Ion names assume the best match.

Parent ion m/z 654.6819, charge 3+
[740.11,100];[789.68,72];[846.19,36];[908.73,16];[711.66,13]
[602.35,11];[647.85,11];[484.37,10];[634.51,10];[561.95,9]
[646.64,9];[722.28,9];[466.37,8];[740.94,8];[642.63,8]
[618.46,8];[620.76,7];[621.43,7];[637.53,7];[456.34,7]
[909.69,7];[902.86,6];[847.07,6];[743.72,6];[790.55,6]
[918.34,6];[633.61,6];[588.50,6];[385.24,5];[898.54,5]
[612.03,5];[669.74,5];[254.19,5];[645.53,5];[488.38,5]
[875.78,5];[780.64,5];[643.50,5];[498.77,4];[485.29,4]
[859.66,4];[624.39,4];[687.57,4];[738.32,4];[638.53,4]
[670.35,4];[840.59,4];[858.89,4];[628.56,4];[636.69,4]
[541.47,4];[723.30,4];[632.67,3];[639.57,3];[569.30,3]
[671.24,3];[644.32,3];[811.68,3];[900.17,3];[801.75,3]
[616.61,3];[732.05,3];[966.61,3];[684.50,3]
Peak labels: y4 = 488.38 | y6 +AY = 722.28 | y9²⁺ +RDE = 561.95 | y10²⁺ +L = 618.46 | y11²⁺ +G = 646.64 | y12²⁺ +E = 711.66 | y13²⁺ +G = 740.11 | y14²⁺ +V = 789.68 | y15²⁺ +L = 846.19 | y16³⁺ +I = 602.35 | b4 = 385.24 | b5 +V = 484.37 | b6 +G = 541.47 | b7 +E = 670.35 | b9 +GL = 840.59 | b17²⁺ = 908.73 | b3-H2O = 254.19 | b5-H2O = 466.37 | b5 isotope = 485.29 | y6 isotope = 723.30
Candidate: GTILVGEGLRDEAYNQVK, confident, 99%
Mods: none
Elemental formula: C85H140N24O29
Monoisotopic mass: 1961.0218 Da
Precursor error: +1.1 ppm
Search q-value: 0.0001
From protein: Rhodanese domain-containing protein (Tb05.28F8.480, Q57W37)
Protein positions: 409-426

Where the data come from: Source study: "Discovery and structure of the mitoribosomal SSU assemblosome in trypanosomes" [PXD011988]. The sample was obtained from Trypanosoma brucei brucei TREU927. Sample conditions: strain: TREU927; material: affinity-purified mitoribosomal small subunit assembly intermediate. Enzyme used for proteolysis: trypsin. Acquired on LTQ Orbitrap Elite. Fragments were measured at unit resolution, so match them within 0.5 m/z.